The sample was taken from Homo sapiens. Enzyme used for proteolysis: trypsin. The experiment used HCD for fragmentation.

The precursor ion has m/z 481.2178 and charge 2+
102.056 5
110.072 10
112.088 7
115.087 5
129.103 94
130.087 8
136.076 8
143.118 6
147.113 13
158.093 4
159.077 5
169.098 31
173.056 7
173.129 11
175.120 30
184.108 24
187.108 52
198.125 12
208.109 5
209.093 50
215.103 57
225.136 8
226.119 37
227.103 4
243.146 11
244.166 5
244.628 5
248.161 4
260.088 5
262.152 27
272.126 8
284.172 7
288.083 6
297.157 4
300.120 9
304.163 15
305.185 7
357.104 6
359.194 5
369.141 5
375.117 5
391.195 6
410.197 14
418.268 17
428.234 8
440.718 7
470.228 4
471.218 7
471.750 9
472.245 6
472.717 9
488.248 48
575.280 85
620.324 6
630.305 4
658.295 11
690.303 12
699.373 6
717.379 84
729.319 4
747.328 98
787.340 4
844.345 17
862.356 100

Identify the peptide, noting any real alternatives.
VDGDSPESR
ID confidence: 99%

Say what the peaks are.
mz,ion
862.356,y8
747.328,y7
575.280,y5
215.103,b2
187.108,a2
209.093,internal PE-H2O
488.248,y4
175.120,y1
262.152,y2
844.345,y8-H2O
690.303,y6
300.120,internal DSP
272.126,b3
173.056,internal DG
471.218,y4-NH3
112.088,imm(R-NH3)
288.083,internal DGD
391.195,y3
244.628,y4(2+)
369.141,b4-H2O
375.117,internal DGDS
260.088,internal GDS
102.056,imm(E)
729.319,y7-H2O
158.093,y1-NH3
227.103,internal PE

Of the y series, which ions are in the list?
y1, y2, y3, y4, y5, y6, y7 and y8.

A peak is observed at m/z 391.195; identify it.
m/z 391.195 is assigned as y3, that is, the last 3 residues (ESR), charge 1+.